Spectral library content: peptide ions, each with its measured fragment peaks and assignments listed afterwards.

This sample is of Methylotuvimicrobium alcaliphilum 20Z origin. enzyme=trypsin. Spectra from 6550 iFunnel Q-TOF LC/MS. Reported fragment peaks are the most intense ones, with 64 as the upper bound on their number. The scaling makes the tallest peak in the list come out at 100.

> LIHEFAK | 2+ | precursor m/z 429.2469
72.081,6
84.081,5 imm K-NH3
86.097,53 imm L/I
89.069,3
102.055,10 imm E
110.070,9 imm H
120.081,5 imm F
129.100,9 y1-H2O
130.097,11
133.059,6
147.112,28 y1
157.133,21
171.095,9
185.127,13
187.143,3
189.121,5
197.129,17
198.136,4
199.180,58 a2
225.124,6
227.173,11 b2
242.149,4
244.148,13
246.149,7
253.189,5
260.198,4
262.139,7
284.143,5
298.214,15
302.147,3
303.143,3
316.163,44 y5++
338.587,9
341.142,3
364.236,5 b3
365.225,6
372.203,5
372.703,8 y6++
373.184,14
378.710,3
381.699,4
390.196,6
393.880,4
394.197,6
398.197,4
412.714,8
414.173,4 HEF internal
421.737,5
431.224,100
431.700,21
432.246,21
471.266,3
484.267,3
491.885,3
493.272,3 b4
501.773,4
503.281,5
530.810,4
631.319,40 y5
676.349,14
679.243,4
744.392,4 y6
745.407,3
765.334,4
Assignment confidence: 95%

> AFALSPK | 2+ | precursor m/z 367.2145
72.080,8
86.097,59 imm L/I
87.055,6
104.053,6
120.081,64 imm F
121.082,7 imm F M+1
147.076,4
150.058,14
155.117,7
157.108,5
166.086,100
171.112,5
173.128,29 LS-CO internal
175.119,6
185.162,5
187.144,4
191.118,69 a2
197.129,5
199.181,5
201.124,12 LS internal
203.119,7
215.138,7
219.113,55 b2
239.115,5
242.148,5
244.165,14 y2
246.090,5
251.121,15
252.154,5
254.150,5
256.162,5
270.149,6
279.116,8
290.147,6 b3
292.508,6
315.163,5
331.196,15 y3
342.867,4
352.153,8
358.205,8 precursor-H2O++
360.703,4
369.220,27
369.695,10
370.215,14
370.648,4
377.196,6
392.656,5
419.237,11
436.198,8
441.759,5
444.280,16 y4
444.887,5
454.205,19
456.551,6
460.249,14
509.213,5
515.320,85 y5
533.285,25
539.294,7
549.279,9
555.360,4
567.291,43
626.401,5
662.385,11 y6
Assignment confidence: 99%

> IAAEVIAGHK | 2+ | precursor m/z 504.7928
70.065,7
72.080,28 imm V
84.081,9 imm K-NH3
86.096,68 imm L/I
106.050,25
129.101,13 y1-H2O
130.089,17
147.113,23 y1
157.133,33 a2
171.112,7
175.119,11
184.152,10
185.141,91
186.129,12
199.179,8
201.088,7
204.134,8
213.159,19
215.139,7
217.133,8
229.116,7
235.145,8
243.134,8
244.164,11
245.130,13
260.195,17
263.137,12
276.169,10
294.167,21
300.152,6
311.169,9
312.168,7
359.215,8
367.233,7
376.238,7
380.250,8
384.710,14
403.675,7
433.209,6
448.246,25 y9++
462.667,9
495.245,6
495.795,8 precursor-H2O++
497.782,15
498.247,8
499.274,7
500.921,8
501.256,8
506.820,39
507.290,73
507.760,20
508.307,100
525.315,15 y5
529.248,8
573.298,10
624.380,9 y6
685.341,9
753.422,7 y7
797.364,7
798.368,7
804.338,8
805.335,10
824.461,19 y8
895.498,13 y9
Assignment confidence: 99%